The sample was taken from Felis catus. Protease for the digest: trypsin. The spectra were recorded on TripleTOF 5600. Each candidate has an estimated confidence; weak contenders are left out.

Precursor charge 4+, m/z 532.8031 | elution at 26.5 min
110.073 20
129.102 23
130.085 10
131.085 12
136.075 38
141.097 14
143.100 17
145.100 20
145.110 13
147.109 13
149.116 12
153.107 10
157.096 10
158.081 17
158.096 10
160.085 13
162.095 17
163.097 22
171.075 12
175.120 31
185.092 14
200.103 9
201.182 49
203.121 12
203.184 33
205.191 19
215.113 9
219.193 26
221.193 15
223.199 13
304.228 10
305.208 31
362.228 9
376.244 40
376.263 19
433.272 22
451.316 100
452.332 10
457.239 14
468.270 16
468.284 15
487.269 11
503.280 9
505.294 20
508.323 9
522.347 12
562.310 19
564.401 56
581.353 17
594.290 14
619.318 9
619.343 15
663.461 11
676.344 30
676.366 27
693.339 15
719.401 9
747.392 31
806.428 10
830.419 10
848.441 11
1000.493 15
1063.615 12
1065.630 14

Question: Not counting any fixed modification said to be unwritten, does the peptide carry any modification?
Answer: Yes, it bears an iTRAQ 8-plex tag on the N-terminus and an iTRAQ 8-plex tag on K16.

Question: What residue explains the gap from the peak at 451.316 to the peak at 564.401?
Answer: The separation is 113.085, consistent with leucine or isoleucine (L/I) at residue mass 113.084.

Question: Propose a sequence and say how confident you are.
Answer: [iTRAQ8plex]-AEGGGATTSAQVMVIK[iTRAQ8plex]
Reliability: firm, 99%
Not ruled out: -

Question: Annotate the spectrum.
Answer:
451.316  y1
564.401  y2
663.461  y3
376.244  b1
505.294  b2
562.310  b3
619.343  b4
676.366  b5
747.392  b6
848.441  b7
581.353  y8-18^2
830.419  b7-18
719.401  a6

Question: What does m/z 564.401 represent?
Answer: Ion y2 is the peak at m/z 564.401: the last 2 residues (IK), charge 1+.

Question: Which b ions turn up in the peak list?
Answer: b1, b2, b3, b4, b5, b6 and b7.